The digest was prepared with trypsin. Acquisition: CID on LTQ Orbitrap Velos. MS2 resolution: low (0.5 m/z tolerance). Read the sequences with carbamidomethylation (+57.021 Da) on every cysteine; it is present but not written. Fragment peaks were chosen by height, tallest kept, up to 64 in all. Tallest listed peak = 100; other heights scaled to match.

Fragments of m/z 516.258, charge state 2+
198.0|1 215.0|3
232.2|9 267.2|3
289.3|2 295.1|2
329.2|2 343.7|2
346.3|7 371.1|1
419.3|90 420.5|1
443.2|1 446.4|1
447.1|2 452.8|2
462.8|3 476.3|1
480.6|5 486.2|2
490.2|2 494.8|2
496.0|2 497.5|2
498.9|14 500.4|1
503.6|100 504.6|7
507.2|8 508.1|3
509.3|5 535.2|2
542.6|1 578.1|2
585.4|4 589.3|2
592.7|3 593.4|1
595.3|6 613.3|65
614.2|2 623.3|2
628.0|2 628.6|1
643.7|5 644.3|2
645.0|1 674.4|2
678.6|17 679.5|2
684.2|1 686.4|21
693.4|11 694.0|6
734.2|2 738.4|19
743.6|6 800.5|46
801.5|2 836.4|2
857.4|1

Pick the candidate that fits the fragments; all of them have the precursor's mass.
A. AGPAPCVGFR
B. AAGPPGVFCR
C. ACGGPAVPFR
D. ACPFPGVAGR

C
The counts of b and y ions that match are 2 for A, 2 for B, 14 for C and 6 for D.

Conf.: firm
Labelled peaks:
- 419.3: y3+
- 613.3: b7+
- 800.5: y8+
- 686.4: y6+
- 693.4: b8-NH3+
- 232.2: b2+
- 346.3: b4+
- 595.3: b7-H2O+
- 743.6: y7+
- 585.4: a7+
- 614.2: b7+ iso1
- 801.5: y8+ iso1
- 329.2: b4-NH3+
- 420.5: y3+ iso1